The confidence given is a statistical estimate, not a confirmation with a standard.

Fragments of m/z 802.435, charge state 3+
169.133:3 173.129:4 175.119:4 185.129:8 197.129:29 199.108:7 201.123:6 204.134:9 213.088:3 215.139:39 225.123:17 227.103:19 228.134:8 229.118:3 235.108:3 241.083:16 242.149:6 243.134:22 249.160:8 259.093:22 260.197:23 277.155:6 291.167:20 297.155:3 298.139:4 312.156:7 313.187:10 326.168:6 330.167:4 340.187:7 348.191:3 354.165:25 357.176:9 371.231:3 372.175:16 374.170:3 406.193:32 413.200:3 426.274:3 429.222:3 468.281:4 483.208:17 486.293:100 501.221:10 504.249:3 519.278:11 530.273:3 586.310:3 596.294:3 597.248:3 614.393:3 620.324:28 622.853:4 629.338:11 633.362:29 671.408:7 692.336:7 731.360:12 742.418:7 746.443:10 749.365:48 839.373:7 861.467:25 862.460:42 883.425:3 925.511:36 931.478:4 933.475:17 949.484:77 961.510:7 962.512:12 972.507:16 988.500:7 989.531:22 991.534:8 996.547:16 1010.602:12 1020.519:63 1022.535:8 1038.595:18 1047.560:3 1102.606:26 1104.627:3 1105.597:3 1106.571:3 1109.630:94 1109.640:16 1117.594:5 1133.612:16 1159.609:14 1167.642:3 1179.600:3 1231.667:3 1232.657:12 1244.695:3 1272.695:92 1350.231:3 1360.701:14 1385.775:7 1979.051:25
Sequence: LAQLIDRDIAYLASLETIDSGK [very strong]
PTMs: none
Formula: C106H177N27O36
Monoisotopic mass: 2404.2850 Da
Matched intensity: 54%
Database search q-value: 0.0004
Precursor neutral mass: 2404.283 Da
What each peak is: 1109.63 (b(10)); 1272.70 (b(11)); 949.48 (y(9)); 1020.52 (y(10)); 749.37 (y(7)); 862.46 (y(8)); 215.14 (int TI); 925.51 (b(8)); 406.19 (y(4)); 197.13 (int TI-H2O); 620.32 (y(6)); 243.13 (int LE); 291.17 (y(3)); 1038.60 (b(9)); 225.12 (int LE-H2O); 1133.61 (y(11)); 1010.60 (a(9)); 731.36 (y(7)-H2O); 519.28 (y(5)); 313.19 (b(3)); 204.13 (y(2)); 185.13 (b(2)); 249.16 (int YL-CO); 312.16 (int SLE-H2O); 1385.78 (b(12)); 277.16 (int YL); 242.15 (int QL); 201.12 (int SL); 330.17 (int SLE); 173.13 (int SL-CO); 931.48 (y(9)-H2O); 1244.70 (a(11)); 229.12 (int ID); 235.11 (int AY); 348.19 (int IAY); 426.27 (b(4))

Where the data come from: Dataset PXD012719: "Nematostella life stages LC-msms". The sample was prepared from Nematostella vectensis. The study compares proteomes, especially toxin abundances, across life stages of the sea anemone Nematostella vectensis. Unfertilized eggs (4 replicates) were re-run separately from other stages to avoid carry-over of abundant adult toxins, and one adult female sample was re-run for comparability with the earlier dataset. Proteolysis was carried out with trypsin. Note that the instrument was Q Exactive. Fragment m/z values are singly charged equivalents where a charge could be assigned, and as recorded otherwise.